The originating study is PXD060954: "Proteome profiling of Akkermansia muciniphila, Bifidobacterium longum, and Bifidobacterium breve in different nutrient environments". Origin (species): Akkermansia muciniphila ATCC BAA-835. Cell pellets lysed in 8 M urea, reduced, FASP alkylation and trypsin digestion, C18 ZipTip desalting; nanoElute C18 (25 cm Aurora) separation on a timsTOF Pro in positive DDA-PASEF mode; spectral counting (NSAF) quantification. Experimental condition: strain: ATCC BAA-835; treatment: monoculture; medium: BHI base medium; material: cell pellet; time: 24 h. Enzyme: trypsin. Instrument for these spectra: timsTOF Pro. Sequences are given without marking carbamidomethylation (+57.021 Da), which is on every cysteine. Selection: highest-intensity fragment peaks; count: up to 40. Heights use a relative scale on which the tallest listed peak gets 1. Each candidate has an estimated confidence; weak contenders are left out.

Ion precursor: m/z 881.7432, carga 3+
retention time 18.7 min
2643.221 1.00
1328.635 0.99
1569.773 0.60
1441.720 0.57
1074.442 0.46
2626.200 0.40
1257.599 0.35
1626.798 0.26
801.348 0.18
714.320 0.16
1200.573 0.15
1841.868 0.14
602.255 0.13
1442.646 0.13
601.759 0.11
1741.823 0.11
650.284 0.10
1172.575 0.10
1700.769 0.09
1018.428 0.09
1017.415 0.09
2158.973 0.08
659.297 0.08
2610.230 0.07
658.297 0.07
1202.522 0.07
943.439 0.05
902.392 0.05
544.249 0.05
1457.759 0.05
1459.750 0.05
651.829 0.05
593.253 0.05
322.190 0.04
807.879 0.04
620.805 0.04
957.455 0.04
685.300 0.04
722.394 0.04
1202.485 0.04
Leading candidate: VVAQHNYMSGLGALQGDTSNDYFR - firm
Chemical formula: C114H171N33O38S; Theoretical neutral mass: 2642.2183 Da; Precursor mass error: -4.0 ppm; Matched intensity: 80%; Precursor neutral mass: 2642.208 Da; Residues the ladder does not order: V1-M8, S9-G10, N20-D21, F23-R24
Fragment assignments: 322.190 is y2+, 544.249 is b10++, 601.759 is y10++, 602.255 is y10++ M+1, 658.297 is y11++, 685.300 is y12-NH3++, 714.320 is y5+, 801.348 is y6+, 902.392 is y7+, 943.439 is b8+, 1017.415 is y8+, 1074.442 is y9+, 1172.575 is a11+, 1200.573 is b11+, 1202.485 is y10+, 1257.599 is b12+, 1328.635 is b13+, 1441.720 is b14+, 1569.773 is b15+, 1626.798 is b16+, 1700.769 is y16+, 1741.823 is b17+, 2158.973 is b21+, 2643.221 is precursor+